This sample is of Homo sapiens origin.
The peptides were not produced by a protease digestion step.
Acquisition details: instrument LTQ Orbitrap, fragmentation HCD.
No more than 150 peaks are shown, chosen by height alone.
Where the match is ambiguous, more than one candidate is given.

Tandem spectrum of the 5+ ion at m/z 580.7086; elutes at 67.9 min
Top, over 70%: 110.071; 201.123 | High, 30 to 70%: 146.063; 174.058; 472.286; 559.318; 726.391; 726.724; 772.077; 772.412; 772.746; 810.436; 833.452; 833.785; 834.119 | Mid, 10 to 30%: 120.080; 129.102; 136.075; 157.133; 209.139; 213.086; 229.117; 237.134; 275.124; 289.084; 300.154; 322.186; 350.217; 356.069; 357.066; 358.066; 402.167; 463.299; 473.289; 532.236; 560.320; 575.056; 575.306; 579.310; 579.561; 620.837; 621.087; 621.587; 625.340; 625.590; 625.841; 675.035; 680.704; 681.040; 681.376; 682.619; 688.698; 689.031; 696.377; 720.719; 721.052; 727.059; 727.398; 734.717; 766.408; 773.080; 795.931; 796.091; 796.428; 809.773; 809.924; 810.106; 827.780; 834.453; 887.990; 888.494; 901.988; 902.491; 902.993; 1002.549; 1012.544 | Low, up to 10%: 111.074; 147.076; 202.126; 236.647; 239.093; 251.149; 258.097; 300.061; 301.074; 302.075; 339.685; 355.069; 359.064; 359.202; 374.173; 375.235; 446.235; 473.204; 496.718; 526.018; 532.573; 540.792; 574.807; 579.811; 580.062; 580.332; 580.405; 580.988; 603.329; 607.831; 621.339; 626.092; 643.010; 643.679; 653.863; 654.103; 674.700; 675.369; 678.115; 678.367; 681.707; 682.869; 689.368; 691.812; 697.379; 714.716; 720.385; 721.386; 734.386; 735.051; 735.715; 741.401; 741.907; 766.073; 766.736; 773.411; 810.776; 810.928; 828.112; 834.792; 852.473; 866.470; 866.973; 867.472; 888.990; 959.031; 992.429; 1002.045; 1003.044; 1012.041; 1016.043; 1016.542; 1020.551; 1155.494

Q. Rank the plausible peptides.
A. [Acetyl]-MDIAIHHPWIRRPFFPFHSPSRL
Certainty: confident, 99%
Competing matches: none found

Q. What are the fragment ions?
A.
ion	m/z
Imm-H	110.071
Imm-H isotope	111.074
Imm-F	120.080
a1	146.063
b1	174.058
y4^2	236.647
b2	289.084
int(DIA)	300.154
int(AIH)	322.186
y6-18^2	339.685
a3	374.173
y3	375.235
b3	402.167
y4	472.286
b4	473.204
y4 isotope	473.289
y5	559.318
y5 isotope	560.320
y6-18	678.367
y16^3	680.704
y16^3 isotope	681.040
y16^3 2nd isotope	681.376
y16^3 3rd isotope	681.707
y6	696.377
y6 isotope	697.379
y17^3	726.391
y17^3 isotope	726.724
y17^3 2nd isotope	727.059
y17^3 3rd isotope	727.398
y18^3	772.077
y18^3 isotope	772.412
y18^3 2nd isotope	772.746
y18^3 3rd isotope	773.080
y19^3	809.773
y19^3 isotope	810.106
y19^3 2nd isotope	810.436
y19^3 3rd isotope	810.776
y16-17^2	1012.041
y16-17^2 isotope	1012.544
y16^2	1020.551

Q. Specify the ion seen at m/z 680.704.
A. The ion y16^3 gives the peak at m/z 680.704; it corresponds to the last 16 residues (PWIRRPFFPFHSPSRL), charge 3+.